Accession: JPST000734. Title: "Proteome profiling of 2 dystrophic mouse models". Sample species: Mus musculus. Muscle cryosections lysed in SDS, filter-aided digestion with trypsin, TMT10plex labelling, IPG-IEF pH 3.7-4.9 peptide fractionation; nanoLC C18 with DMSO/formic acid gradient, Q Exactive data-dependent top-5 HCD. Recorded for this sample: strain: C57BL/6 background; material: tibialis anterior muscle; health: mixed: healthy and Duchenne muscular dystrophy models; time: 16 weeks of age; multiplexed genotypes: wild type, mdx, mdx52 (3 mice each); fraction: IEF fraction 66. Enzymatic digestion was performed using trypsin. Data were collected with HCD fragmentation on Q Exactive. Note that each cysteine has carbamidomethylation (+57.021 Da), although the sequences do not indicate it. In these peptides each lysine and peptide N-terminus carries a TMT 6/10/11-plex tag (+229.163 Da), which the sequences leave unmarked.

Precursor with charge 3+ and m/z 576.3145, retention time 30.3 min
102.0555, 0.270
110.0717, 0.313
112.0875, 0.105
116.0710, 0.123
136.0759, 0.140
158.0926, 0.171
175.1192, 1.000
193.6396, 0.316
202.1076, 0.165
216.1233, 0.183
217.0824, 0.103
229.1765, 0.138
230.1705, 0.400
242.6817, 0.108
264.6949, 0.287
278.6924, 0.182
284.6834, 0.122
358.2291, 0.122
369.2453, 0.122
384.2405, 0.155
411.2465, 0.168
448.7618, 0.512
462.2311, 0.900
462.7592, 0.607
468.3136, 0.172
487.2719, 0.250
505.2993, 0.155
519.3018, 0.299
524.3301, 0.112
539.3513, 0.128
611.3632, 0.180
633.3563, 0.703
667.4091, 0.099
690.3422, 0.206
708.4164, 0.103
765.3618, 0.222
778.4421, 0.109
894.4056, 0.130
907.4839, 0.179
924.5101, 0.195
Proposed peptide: RVAE[-18.0106]QELLDASER
Match confidence: highly likely
Calculated mass: 1725.9213 Da | Precursor mass error: +0.2 ppm | Protein: Myosin-4 (Myh4, Q5SX39) | Residues: 1704-1716 | Taxon: Mus musculus | Residues whose order the peaks leave open: V2-A3, Q5-E6, L8-D9, A10-E12
Fragment ions: 102.0555 [immonium E] | 112.0875 [immonium R-NH3] | 158.0926 [y1-NH3] | 175.1192 [y1] | 193.6396 [b1^2+] | 217.0824 [internal-SE] | 230.1705 [intact tag] | 278.6924 [b3^2+] | 462.2311 [y4] | 462.7592 [b6^2+] | 468.3136 [b2-NH3] | 519.3018 [b7^2+] | 539.3513 [b3-NH3] | 633.3563 [b9^2+] | 667.4091 [b4] | 690.3422 [y6] | 778.4421 [b5-NH3] | 907.4839 [b6-NH3] | 924.5101 [b6]